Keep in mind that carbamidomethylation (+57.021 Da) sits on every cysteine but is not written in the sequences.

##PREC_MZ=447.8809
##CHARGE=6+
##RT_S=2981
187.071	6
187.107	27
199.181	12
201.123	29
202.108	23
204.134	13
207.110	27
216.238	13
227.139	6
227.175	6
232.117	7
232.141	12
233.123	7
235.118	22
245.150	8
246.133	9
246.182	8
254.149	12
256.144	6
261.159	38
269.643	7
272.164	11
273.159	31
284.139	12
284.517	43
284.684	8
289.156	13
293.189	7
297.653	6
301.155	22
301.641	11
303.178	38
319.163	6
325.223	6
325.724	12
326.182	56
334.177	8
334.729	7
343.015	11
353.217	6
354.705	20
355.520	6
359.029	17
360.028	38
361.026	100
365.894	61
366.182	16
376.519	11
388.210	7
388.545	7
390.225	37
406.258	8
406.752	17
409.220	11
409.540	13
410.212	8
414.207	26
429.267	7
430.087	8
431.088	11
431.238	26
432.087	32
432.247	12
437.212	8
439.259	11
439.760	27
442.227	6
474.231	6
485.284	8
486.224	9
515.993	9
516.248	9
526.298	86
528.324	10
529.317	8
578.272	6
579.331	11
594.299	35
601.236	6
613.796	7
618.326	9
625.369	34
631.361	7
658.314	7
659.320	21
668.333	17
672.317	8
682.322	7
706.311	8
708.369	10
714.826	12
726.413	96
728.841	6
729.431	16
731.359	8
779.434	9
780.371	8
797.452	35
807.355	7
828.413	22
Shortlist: {"(+26)-VYM(ox)GHGGKPWVSDFNHPHYQAGR": 0.20, "(+26)-VYMGHGGKPW(ox)VSDFNHPHYQAGR": 0.15}
The site of the modification is ambiguous.
Measured neutral mass: 2681.242 Da
Marked peaks for the leading candidate:
232.141  y2+
261.159  a2+
289.156  b2+
297.653  y5++
303.178  y3+
366.182  y6++
414.207  y4-NH3+
431.238  y4+
437.212  precursor-CH4SO^6
486.224  b13+++
578.272  b10++
594.299  y5+
613.796  y10++
706.311  y12-NH3++
714.826  y12++
728.841  b13++
731.359  y6+
828.413  y7+

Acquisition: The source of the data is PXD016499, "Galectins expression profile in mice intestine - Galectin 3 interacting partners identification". This sample is of Mus musculus origin. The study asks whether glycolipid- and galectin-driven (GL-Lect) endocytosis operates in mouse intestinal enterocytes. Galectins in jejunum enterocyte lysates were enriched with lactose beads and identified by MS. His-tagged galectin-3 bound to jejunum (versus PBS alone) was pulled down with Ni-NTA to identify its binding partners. Recorded for this sample: strain: C57BL/6; material: jejunum enterocytes. Protein cleavage by trypsin. How were the ions fragmented? By HCD.